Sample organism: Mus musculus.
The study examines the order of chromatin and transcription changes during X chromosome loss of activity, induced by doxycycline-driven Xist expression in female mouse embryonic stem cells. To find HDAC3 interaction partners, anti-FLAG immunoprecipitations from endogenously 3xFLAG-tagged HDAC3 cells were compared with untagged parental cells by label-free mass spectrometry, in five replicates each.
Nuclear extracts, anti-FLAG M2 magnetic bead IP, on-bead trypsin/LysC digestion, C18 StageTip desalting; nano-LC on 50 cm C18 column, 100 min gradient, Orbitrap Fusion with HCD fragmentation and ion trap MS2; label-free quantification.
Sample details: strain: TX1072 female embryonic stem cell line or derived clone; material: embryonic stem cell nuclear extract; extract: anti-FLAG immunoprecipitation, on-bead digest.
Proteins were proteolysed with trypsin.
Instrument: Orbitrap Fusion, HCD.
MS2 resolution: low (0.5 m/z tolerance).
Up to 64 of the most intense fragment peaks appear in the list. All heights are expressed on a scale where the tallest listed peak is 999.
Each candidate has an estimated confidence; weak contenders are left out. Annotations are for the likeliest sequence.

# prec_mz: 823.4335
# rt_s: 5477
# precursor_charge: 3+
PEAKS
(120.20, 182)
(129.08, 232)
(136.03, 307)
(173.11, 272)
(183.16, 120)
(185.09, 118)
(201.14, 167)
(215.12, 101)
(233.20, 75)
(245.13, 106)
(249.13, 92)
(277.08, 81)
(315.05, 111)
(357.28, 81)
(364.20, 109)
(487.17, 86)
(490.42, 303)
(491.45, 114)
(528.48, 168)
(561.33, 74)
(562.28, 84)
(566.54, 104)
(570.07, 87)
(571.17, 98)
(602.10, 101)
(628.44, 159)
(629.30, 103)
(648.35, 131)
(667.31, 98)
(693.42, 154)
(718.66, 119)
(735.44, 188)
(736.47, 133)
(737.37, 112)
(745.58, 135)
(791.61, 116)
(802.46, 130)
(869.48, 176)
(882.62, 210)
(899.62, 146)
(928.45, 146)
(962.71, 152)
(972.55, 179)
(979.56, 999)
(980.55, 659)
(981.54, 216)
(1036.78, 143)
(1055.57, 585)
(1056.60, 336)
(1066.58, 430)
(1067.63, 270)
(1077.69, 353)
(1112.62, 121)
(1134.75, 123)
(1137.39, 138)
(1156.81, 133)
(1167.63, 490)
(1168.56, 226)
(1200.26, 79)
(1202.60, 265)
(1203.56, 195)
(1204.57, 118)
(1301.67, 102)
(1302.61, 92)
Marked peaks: {"y5": 561.33, "y6 +S": 648.35, "y7 +S": 735.44, "y8 +F": 882.62, "y9 +P": 979.56, "y9(2+)": 490.42, "y10 +S": 1066.58, "y11 +T": 1167.63, "b3 +LLH": 364.20, "b8": 899.62, "b10 +VG": 1055.57, "b10(2+)": 528.48, "b11 +F": 1202.60, "b11(2+)": 602.10, "b12 +V": 1301.67, "b14(2+) +TS": 745.58, "y21-H2O(2+)": 1112.62, "F immonium": 120.20, "y9 13C": 980.55, "b10 13C": 1056.60, "y10 13C": 1067.63, "y11 13C": 1168.56, "b11 13C": 1203.56, "b12 13C": 1302.61}
Best match: LLHSFVDSVGFVTSPFSSSSVLR (confident, 99%)
Modifications: none; Molecular formula: C113H174N28O34; Theoretical neutral mass: 2467.2747 Da; Share of listed intensity explained: 54%; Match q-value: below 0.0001; Protein: Sterol regulatory element-binding protein 2 (Srebf2, Q3U1N2); Protein's organism: Mus musculus